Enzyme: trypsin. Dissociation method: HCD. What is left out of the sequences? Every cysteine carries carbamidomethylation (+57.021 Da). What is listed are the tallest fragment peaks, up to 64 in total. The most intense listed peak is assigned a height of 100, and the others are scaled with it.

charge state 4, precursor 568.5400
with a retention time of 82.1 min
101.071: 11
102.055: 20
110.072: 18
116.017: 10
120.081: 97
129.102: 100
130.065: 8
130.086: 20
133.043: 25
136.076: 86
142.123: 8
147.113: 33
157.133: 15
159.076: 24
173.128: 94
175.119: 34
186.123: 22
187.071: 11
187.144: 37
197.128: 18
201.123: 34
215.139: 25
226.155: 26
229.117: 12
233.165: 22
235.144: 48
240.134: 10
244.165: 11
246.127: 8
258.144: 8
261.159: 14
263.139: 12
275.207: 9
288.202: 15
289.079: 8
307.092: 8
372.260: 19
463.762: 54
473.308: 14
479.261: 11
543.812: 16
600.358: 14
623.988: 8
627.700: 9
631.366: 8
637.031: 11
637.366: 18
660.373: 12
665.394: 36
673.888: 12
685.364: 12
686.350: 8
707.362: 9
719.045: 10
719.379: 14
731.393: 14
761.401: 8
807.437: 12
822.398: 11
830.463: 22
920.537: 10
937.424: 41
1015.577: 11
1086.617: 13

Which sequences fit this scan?
YVTGACCLFLAGKVEETPKK, strong, 90%

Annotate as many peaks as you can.
imm. E (102.06), imm. F (120.08), y(1)-H2O (129.10), y(1)-NH3 (130.09), imm. C(cam) (133.04), imm. Y (136.08), y(1) (147.11), a(2) (235.14), internal-VTG-H2O (240.13), internal-VTG (258.14), b(2) (263.14), y(2) (275.21), y(3) (372.26), y(4) (473.31), y(10)++ (543.81), y(11)++ (600.36), y(12)++ (673.89), y(6) (731.39), y(7) (830.46), y(9) (1015.58), y(10) (1086.62)

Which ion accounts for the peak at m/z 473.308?
The peak at m/z 473.308 belongs to y(4), i.e. the last 4 residues (TPKK), charge 1+.